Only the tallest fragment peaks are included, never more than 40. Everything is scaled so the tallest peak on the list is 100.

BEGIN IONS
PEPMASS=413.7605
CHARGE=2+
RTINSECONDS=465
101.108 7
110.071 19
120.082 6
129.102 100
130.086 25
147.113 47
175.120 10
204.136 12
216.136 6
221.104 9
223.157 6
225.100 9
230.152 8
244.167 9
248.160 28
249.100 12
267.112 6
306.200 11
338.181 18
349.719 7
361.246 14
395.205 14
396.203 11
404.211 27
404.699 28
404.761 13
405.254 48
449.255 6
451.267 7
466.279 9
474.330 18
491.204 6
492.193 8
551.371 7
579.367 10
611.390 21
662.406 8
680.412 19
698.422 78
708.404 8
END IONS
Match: KSHILTK
Confidence: confident
Not ruled out: nothing close
Formula: C37H67N11O10; Explained intensity: 76%; Bonds covered: 6 of 6; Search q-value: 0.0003; Observed mass: 825.506 Da; Cleavage: one end was not made by the enzyme
Assignments: 129.10: y1-18; 698.42: y6; 405.25: precursor-17(2+); 147.11: y1; 248.16: y2; 130.09: y1-17; 611.39: y5; 680.41: b6; 110.07: imm. H; 338.18: SHI internal; 474.33: y4; 361.25: y3; 404.76: precursor-18(2+); 306.20: y5(2+); 579.37: b5; 225.10: SH internal; 466.28: b4; 662.41: b6-18; 230.15: y2-18; 101.11: a1; 349.72: y6(2+); 451.27: SHIL internal; 551.37: a5; 216.14: b2; 449.26: b4-17

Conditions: The study covers Cellulophaga lytica and Pseudosulfitobacter pseudonitzschiae. Conditions of this sample: material: cells from agar colonies; medium: RMAR agar (1.2% agar). Cleaved with trypsin. Tandem mass spectra were obtained on Orbitrap Exploris 480 by means of HCD fragmentation.